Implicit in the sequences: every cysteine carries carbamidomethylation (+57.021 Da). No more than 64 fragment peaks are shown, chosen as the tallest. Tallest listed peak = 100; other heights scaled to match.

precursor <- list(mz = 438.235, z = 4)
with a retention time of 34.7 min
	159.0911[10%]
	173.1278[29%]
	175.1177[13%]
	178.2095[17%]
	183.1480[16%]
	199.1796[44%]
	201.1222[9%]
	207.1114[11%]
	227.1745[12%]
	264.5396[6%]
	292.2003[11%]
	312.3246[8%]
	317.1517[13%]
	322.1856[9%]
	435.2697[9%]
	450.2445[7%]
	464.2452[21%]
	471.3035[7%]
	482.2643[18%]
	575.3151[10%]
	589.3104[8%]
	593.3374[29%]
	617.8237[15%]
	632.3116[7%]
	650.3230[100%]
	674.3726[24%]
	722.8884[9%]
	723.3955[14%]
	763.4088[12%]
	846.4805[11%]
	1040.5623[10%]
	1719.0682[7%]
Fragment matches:
mz,ion
593.3374,y5
674.3726,y13^2
482.2643,y14^3
617.8237,y12^2
723.3955,y14^2 iso1
175.1177,y1
846.4805,y8
1040.5623,y10
322.1856,y2
722.8884,y14^2
435.2697,y3
589.3104,y11^2
Top candidate: AAYPLGHGHGPVSALFR
Match confidence: 99%
Modifications: none | Bond coverage: 10 of 16 | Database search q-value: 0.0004 | Order taken from the database: A1-Y3, G8-H9, G10-V12, S13-A14

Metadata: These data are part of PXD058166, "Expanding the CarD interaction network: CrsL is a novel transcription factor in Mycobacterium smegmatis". Sample species: Mycolicibacterium smegmatis. Conditions of this sample: material: cells; genotype: CarD-FLAG; treatment: anhydrotetracycline induction; dose: 1 ng/mL anhydrotetracycline; time: exponential phase (6 h); medium: Middlebrook 7H9 with 0.2% glycerol and 0.05% Tween 80; extract: anti-FLAG immunoprecipitation eluate. Digested with trypsin. Fragment spectra were generated by HCD and measured on Orbitrap Fusion Lumos.